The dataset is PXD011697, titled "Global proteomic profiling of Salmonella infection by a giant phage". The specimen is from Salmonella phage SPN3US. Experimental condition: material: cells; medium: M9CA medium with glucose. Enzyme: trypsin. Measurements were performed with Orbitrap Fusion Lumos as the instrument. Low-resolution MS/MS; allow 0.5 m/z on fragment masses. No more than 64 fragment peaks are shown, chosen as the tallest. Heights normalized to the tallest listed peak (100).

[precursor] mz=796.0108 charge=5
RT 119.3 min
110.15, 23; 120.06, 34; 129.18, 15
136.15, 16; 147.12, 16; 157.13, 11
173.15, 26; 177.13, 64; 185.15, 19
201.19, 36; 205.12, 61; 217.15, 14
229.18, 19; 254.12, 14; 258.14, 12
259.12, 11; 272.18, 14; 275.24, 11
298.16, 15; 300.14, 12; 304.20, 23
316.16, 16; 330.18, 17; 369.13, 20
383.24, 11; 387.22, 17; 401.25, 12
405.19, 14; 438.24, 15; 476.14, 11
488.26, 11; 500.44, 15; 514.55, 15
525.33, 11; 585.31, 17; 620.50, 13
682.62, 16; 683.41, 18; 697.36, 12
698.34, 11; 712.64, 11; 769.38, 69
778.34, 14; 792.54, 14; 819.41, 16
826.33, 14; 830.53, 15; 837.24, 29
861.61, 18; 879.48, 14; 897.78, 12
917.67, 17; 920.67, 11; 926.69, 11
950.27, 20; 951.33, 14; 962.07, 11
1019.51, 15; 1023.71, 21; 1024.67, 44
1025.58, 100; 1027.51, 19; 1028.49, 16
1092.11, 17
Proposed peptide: GFVTDLASIPEALRPILHPDGPWAAAAC[+57.0215]VHDLFYQK
Probability correct: 0.90
Runners-up: none found
Theoretical neutral mass: 3975.0142 Da | Bonds covered: 10 of 35 | Species: Salmonella phage | Observed mass: 3975.018 Da | Order not fixed by the main ion series: G1-F2, D5-L17, P19-C28, V29-L32
Fragment ions:
110.15, 23 "imm. H"; 120.06, 34 "imm. F"; 129.18, 15 "?"
136.15, 16 "imm. Y"; 147.12, 16 "y1"; 157.13, 11 "?"
173.15, 26 "?"; 177.13, 64 "a2"; 185.15, 19 "?"
201.19, 36 "?"; 205.12, 61 "b2"; 217.15, 14 "?"
229.18, 19 "?"; 254.12, 14 "?"; 258.14, 12 "y2-NH3"
259.12, 11 "?"; 272.18, 14 "?"; 275.24, 11 "y2"
298.16, 15 "?"; 300.14, 12 "?"; 304.20, 23 "b3"
316.16, 16 "?"; 330.18, 17 "?"; 369.13, 20 "?"
383.24, 11 "?"; 387.22, 17 "b4-H2O"; 401.25, 12 "?"
405.19, 14 "b4"; 438.24, 15 "y3"; 476.14, 11 "?"
488.26, 11 "?"; 500.44, 15 "?"; 514.55, 15 "?"
525.33, 11 "y8²⁺"; 585.31, 17 "y4"; 620.50, 13 "?"
682.62, 16 "?"; 683.41, 18 "?"; 697.36, 12 "?"
698.34, 11 "?"; 712.64, 11 "?"; 769.38, 69 "?"
778.34, 14 "?"; 792.54, 14 "parent-H2O⁵⁺"; 819.41, 16 "?"
826.33, 14 "?"; 830.53, 15 "?"; 837.24, 29 "?"
861.61, 18 "?"; 879.48, 14 "?"; 897.78, 12 "b17²⁺"
917.67, 17 "?"; 920.67, 11 "?"; 926.69, 11 "?"
950.27, 20 "?"; 951.33, 14 "?"; 962.07, 11 "?"
1019.51, 15 "?"; 1023.71, 21 "y18²⁺"; 1024.67, 44 "?"
1025.58, 100 "?"; 1027.51, 19 "?"; 1028.49, 16 "?"
1092.11, 17 "?"